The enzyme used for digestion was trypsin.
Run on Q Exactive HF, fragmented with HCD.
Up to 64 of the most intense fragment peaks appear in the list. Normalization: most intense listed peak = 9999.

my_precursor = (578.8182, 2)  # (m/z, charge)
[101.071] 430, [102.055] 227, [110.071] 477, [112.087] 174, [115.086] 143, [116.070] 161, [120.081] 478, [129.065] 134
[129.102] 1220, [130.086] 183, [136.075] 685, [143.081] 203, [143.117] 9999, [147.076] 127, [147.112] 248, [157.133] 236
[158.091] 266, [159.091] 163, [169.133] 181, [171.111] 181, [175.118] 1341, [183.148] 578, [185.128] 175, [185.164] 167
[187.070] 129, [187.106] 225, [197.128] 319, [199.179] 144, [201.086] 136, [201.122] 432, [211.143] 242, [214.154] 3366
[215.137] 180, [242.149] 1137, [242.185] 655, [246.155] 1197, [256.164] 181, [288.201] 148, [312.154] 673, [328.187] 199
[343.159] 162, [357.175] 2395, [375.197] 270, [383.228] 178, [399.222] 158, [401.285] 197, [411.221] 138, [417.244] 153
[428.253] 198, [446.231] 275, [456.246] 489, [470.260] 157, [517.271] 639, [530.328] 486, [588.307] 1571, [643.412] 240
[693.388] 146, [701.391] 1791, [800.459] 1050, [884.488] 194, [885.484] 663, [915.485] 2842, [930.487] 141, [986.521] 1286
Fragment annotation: imm E at 102.06; imm R-NH3 at 112.09; int(AA-CO) at 115.09; int(AA) at 143.08; a1 at 143.12; int(LA-CO) at 157.13; y1-NH3 at 158.09; b1 at 171.11; y1 at 175.12; int(LA) at 185.13; int(AD) at 187.07; int(AE) at 201.09; a2 at 214.15; b2 at 242.15; y2 at 246.16; int(LAA) at 256.16; int(DVL) at 328.19; int(AAAE) at 343.16; b3 at 357.18; y3 at 375.20; int(ADVL) at 399.22; y4 at 446.23; b4 at 456.25; y5 at 517.27; y6 at 588.31; b7-H2O at 693.39; y7 at 701.39; y8 at 800.46; y9 at 915.49; y10 at 986.52
First choice: [Carbamidomethyl]-LADVLAAAEAR
Confidence in the match: highly likely
PTMs: carbamidomethylation on the N-terminus | Calculated mass: 1155.6248 Da | Precursor mass error: -2.5 ppm | Share of listed intensity explained: 75% | Precursor neutral mass: 1155.622 Da